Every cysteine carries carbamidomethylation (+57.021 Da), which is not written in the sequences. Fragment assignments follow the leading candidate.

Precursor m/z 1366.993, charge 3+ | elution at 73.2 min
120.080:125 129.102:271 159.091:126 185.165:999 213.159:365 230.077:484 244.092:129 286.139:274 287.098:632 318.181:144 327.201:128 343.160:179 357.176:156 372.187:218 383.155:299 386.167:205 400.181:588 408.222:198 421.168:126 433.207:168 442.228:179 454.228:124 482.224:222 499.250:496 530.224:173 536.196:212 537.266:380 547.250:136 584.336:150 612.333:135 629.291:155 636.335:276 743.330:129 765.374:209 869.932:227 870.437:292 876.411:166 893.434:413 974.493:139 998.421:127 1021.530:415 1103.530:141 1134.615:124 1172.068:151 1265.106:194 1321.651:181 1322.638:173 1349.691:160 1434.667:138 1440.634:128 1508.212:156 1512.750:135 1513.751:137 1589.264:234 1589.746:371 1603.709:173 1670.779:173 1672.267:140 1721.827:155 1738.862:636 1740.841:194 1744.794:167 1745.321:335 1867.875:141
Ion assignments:
  408.222 y3 +NFK
  537.266 y4 +E
  636.335 y5 +V
  765.374 y6 +E
  893.434 y7 +Q
  1021.530 y8 +K
  1134.615 y9 +I
  1349.691 y11 +SQ
  1512.750 y12 +Y
  1738.862 y14 +PE
  869.932 y14++
  1867.875 y15 +E
  1172.068 y19++
  1265.106 y20++ +W
  1321.651 y21++ +L
  1589.264 y25++
  1670.779 y26++ +Y
  213.159 b2 +VI
  327.201 b3 +N
  442.228 b4 +D
  499.250 b5 +G
  612.333 b6 +L
  129.102 y1-H2O
  876.411 y7-NH3
  1721.827 y14-NH3
  1434.667 y23-NH3++
  482.224 b5-NH3
  1440.634 b12-NH3
  185.165 a2
  584.336 a6
  230.077 ND internal
  244.092 QD internal
  286.139 DGL internal
  287.098 NDG internal
  318.181 GLF internal
  343.160 IND internal
  357.176 QDL internal
  400.181 INDG internal
  421.168 YEQ internal
  433.207 DGLF internal
  536.196 YEQD internal
  120.080 F immonium
  159.091 W immonium
  870.437 y14++ M+1
  1513.751 y12 M+1
Putative IDs:
- VINDGLFYYEQDLWAEKFEPEYSQIKQEVENFK 99%
Modifications: none
Elemental formula: C191H272N42O59
Matched intensity: 76%
Species: Homo sapiens
Precursor neutral mass: 4097.957 Da

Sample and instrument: Sample from Homo sapiens. Experimental condition: clinical group: histologically normal; time: fetal; material: testis; extract: basic reversed-phase peptide fractionation; method: basic reversed-phase fractionation, LTQ Orbitrap Elite; fraction: 29. Cleavage enzyme: trypsin. The method of fragmentation was HCD.